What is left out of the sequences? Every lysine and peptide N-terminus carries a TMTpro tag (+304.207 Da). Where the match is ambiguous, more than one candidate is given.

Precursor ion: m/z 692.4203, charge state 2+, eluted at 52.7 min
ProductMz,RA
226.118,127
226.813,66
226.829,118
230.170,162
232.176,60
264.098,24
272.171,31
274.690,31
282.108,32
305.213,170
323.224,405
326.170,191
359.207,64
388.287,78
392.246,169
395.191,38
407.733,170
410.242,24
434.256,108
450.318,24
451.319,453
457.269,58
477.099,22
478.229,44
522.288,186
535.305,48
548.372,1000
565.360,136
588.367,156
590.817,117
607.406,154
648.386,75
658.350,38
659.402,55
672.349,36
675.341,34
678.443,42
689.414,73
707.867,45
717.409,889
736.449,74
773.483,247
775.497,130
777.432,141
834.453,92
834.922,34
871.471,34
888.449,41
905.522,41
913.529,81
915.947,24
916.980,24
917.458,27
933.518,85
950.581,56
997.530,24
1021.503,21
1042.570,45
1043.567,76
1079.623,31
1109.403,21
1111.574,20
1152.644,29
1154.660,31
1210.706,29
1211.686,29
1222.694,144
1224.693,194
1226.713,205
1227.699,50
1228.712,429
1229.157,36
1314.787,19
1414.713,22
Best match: ETLEGVK 95%
Molecular formula: C49[13C]14H108N10[15N]4O19 | Intensity explained: 18% | Bond coverage: 6 of 6 | Observed mass: 1382.826 Da
Fragment ions: [(305.21, "whole tag"), (434.26, "b1"), (451.32, "y1"), (535.31, "b2"), (607.41, "y3"), (648.39, "b3"), (736.45, "y4"), (777.43, "b4"), (834.45, "b5"), (905.52, "a6"), (933.52, "b6"), (950.58, "y6")]

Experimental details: Protein digestion was performed with trypsin. Acquisition instrument: Orbitrap Fusion Lumos.